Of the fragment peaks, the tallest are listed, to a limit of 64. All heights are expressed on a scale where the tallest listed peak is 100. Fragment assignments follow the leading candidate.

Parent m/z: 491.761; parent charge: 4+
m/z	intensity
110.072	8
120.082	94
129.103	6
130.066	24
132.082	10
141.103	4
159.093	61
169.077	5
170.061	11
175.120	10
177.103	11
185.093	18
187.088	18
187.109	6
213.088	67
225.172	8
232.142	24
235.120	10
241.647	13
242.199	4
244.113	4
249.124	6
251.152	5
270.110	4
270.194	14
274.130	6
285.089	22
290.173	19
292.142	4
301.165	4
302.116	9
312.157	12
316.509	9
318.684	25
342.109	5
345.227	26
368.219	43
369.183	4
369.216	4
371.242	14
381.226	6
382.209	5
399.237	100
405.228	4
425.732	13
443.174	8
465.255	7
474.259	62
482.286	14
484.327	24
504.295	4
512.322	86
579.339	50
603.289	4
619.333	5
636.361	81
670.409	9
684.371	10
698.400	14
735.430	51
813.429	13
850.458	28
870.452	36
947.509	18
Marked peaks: {"immonium H": 110.072, "immonium F": 120.082, "immonium W": 159.093, "y1": 175.120, "int. PD-CO": 185.093, "int. PD": 213.088, "y2": 232.142, "int. PH": 235.120, "y4²⁺": 241.647, "a2": 242.199, "int. HI": 251.152, "b2": 270.194, "y5²⁺": 290.173, "int. GPH": 292.142, "int. WD": 302.116, "int. PDV": 312.157, "y9³⁺": 316.509, "y6²⁺": 318.684, "y3": 345.227, "y7²⁺": 368.219, "a3": 371.242, "b3-H2O": 381.226, "b3-NH3": 382.209, "b3": 399.237, "int. GPHI": 405.228, "y8²⁺": 425.732, "y4-NH3": 465.255, "y9²⁺": 474.259, "y4": 482.286, "a4": 484.327, "b4": 512.322, "y5": 579.339, "int. PDVGPH": 603.289, "y6-NH3": 619.333, "y6": 636.361, "a5": 670.409, "b5": 698.400, "y7": 735.430, "b6": 813.429, "y8": 850.458, "b7": 870.452, "y9": 947.509}
Likeliest peptide: RLEIWDGFPDVGPHIGR
ID confidence: 0.99
Elemental formula: C90H134N26O24; Share of listed intensity explained: 86%; Bond coverage: 15 of 16; Protein match: Neuropilin-1 (NRP1, O14786); Protein's organism: Homo sapiens; Precursor neutral mass: 1963.015 Da

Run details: Origin (species): Homo sapiens. Fragmentation = HCD.